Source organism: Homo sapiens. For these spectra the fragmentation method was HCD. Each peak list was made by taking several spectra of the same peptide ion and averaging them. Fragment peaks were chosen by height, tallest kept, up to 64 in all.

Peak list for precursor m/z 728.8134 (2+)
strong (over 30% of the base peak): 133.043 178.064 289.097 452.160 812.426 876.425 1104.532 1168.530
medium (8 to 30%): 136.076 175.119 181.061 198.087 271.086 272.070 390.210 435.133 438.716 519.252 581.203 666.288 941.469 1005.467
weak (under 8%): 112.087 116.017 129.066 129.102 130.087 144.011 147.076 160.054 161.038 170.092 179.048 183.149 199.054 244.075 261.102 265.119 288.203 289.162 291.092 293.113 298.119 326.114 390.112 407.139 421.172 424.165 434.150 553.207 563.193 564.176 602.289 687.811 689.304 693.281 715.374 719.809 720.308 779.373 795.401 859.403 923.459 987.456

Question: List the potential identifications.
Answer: C(cam)QYEPIM(ox)ETNR (prob. 99%)

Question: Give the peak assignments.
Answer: 112.087 is imm. R-NH3, 133.043 is a1, 136.076 is imm. Y, 175.119 is y1, 261.102 is a2, 265.119 is YE-CO internal, 271.086 is b2-H2O, 272.070 is b2-NH3, 289.097 is b2, 289.162 is y2, 293.113 is YE internal, 390.210 is y3, 421.172 is QYE internal, 424.165 is a3, 434.150 is b3-H2O, 435.133 is b3-NH3, 438.716 is y7 2+, 452.160 is b3, 519.252 is y4, 553.207 is a4, 563.193 is b4-H2O, 564.176 is b4-NH3, 581.203 is b4, 602.289 is y5-CH4SO, 666.288 is y5, 715.374 is y6-CH4SO, 719.809 is parent-H2O 2+, 720.308 is parent-H2O 2+ isotope, 779.373 is y6, 812.426 is y7-CH4SO, 859.403 is y7-NH3, 876.425 is y7, 941.469 is y8-CH4SO, 987.456 is y8-H2O, 1005.467 is y8, 1104.532 is y9-CH4SO, 1168.530 is y9